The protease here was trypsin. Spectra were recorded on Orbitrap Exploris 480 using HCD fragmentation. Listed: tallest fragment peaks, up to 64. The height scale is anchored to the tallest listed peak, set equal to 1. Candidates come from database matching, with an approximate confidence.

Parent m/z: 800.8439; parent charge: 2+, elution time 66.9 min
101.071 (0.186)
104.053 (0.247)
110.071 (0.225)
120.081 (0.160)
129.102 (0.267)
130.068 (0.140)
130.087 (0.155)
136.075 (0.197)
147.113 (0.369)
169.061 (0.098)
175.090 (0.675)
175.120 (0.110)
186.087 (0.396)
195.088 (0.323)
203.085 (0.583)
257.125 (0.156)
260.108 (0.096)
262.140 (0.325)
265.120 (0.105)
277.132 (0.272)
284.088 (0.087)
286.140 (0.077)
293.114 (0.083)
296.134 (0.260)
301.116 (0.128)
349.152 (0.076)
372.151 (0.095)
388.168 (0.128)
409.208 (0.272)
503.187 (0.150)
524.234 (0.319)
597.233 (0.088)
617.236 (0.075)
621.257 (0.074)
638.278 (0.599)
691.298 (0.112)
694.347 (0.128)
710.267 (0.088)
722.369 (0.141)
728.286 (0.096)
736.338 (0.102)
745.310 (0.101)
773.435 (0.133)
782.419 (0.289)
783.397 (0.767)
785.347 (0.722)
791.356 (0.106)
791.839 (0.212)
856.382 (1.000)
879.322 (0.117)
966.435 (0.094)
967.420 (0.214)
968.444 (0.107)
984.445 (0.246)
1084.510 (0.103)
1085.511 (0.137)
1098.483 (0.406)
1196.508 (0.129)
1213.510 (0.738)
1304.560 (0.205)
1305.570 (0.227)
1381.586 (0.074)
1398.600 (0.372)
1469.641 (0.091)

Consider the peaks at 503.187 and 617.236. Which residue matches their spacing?
The gap is 114.049, which matches asparagine (N), residue mass 114.043.

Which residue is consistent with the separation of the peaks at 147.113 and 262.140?
The interval measures 115.027 and matches aspartate (D), residue mass 115.027.

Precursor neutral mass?
Multiplying (m/z − 1.00728) by 2 gives a neutral mass of 1599.673 Da.

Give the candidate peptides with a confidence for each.
MAGQDNQAFNDFDK
Confidence in the match: high
Alternatives: n/a

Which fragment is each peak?
101.071 is Q immonium | 104.053 is M immonium | 120.081 is F immonium | 129.102 is y(1)-18 | 130.087 is y(1)-17 | 147.113 is y(1) | 175.090 is a(2) | 186.087 is int. GQ | 203.085 is b(2) | 257.125 is int. AGQ | 260.108 is b(3) | 262.140 is y(2) | 301.116 is int. GQD | 372.151 is int. AGQD | 388.168 is b(4) | 409.208 is y(3) | 503.187 is b(5) | 524.234 is y(4) | 617.236 is b(6) | 621.257 is y(5)-17 | 638.278 is y(5) | 785.347 is y(6) | 791.839 is precursor-18(2+) | 856.382 is y(7) | 966.435 is y(8)-18 | 967.420 is y(8)-17 | 984.445 is y(8) | 1098.483 is y(9) | 1213.510 is y(10) | 1398.600 is y(12) | 1469.641 is y(13)

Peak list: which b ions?
b2, b3, b4, b5 and b6.